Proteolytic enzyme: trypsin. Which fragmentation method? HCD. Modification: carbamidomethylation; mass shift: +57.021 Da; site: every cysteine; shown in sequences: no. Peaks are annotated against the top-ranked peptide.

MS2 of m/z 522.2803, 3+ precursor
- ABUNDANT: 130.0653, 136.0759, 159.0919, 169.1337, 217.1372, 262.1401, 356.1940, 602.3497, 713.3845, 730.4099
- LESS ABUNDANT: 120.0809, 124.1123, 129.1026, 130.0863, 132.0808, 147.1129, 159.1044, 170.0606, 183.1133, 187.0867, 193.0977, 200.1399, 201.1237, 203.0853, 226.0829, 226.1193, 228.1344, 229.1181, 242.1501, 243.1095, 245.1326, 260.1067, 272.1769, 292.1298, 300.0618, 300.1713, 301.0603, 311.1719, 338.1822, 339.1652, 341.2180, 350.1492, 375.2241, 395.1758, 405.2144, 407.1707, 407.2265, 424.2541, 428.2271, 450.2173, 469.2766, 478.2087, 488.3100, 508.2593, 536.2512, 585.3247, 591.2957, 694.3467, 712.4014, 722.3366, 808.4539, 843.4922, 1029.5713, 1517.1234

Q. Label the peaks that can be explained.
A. 147.1129 (y1+ +K) | 262.1401 (y2+ +D) | 375.2241 (y3+ +I) | 488.3100 (y4+ +L) | 602.3497 (y5+ +N) | 730.4099 (y6+ +Q) | 843.4922 (y7+ +L) | 1029.5713 (y8+ +W) | 245.1326 (b2+ +LM) | 536.2512 (b5+ +AGY) | 722.3366 (b6+ +W) | 129.1026 (y1-H2O+) | 130.0863 (y1-NH3+) | 585.3247 (y5-NH3+) | 712.4014 (y6-H2O+) | 713.3845 (y6-NH3+) | 217.1372 (a2+) | 508.2593 (a5+) | 200.1399 (internal NL-CO) | 201.1237 (internal ID-CO) | 203.0853 (internal MA) | 228.1344 (internal NL) | 229.1181 (internal ID) | 242.1501 (internal LQ) | 243.1095 (internal QN) | 260.1067 (internal MAG) | 272.1769 (internal WL-CO) | 292.1298 (internal AGY) | 300.1713 (internal WL) | 341.2180 (internal NLI) | 350.1492 (internal YW) | 356.1940 (internal LQN) | 407.1707 (internal GYW) | 428.2271 (internal WLQ) | 469.2766 (internal LQNL) | 478.2087 (internal AGYW) | 591.2957 (internal YWLQ) | 136.0759 (imm Y) | 159.0919 (imm W)

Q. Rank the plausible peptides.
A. {"LMAGYWLQNLIDK": "99%"}

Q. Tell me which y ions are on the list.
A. y1, y2, y3, y4, y5, y6, y7 and y8.

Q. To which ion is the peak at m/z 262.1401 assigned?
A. The annotation at m/z 262.1401 is y2+, which stands for the last 2 residues (DK), charge 1+.

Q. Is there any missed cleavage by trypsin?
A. Count: 0.

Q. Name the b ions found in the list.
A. b2, b5 and b6.